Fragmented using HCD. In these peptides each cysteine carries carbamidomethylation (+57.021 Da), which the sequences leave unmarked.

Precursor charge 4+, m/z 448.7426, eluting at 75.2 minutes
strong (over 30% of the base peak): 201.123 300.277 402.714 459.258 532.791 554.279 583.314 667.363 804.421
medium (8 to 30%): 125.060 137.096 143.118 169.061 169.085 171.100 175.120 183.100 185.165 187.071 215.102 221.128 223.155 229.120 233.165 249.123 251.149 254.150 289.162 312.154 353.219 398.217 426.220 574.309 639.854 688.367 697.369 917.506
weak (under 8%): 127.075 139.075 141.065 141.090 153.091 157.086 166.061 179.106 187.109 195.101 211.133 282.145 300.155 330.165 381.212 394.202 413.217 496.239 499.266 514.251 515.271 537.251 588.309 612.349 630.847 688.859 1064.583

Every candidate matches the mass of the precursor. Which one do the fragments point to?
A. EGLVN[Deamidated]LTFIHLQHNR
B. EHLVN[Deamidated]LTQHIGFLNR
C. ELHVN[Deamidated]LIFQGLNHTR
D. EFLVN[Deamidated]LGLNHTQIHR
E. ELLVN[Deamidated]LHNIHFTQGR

A fits best.

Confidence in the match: 99%
Peak annotations:
- b2-H2O, 169.061
- y1, 175.120
- b2, 187.071
- int(VN[Deamidated]-CO), 187.109
- int(N[Deamidated]L-CO), 201.123
- int(VN[Deamidated]), 215.102
- int(TF-CO), 221.128
- int(IH-CO), 223.155
- int(N[Deamidated]L), 229.120
- int(TF), 249.123
- int(IH), 251.149
- b3-H2O, 282.145
- y2, 289.162
- b3, 300.155
- int(N[Deamidated]LT-H2O), 312.154
- int(N[Deamidated]LT), 330.165
- b4-H2O, 381.212
- y6-NH3²⁺, 394.202
- int(FIH), 398.217
- y6²⁺, 402.714
- y3, 426.220
- y7²⁺, 459.258
- b5-H2O, 496.239
- int(TFIH), 499.266
- b5, 514.251
- y8²⁺, 532.791
- y4-NH3, 537.251
- y4, 554.279
- y9-H2O²⁺, 574.309
- y9²⁺, 583.314
- y10-H2O²⁺, 630.847
- y10²⁺, 639.854
- y5, 667.363
- y11-H2O²⁺, 688.367
- y11-NH3²⁺, 688.859
- y11²⁺, 697.369
- y6, 804.421
- y7, 917.506
- y8, 1064.583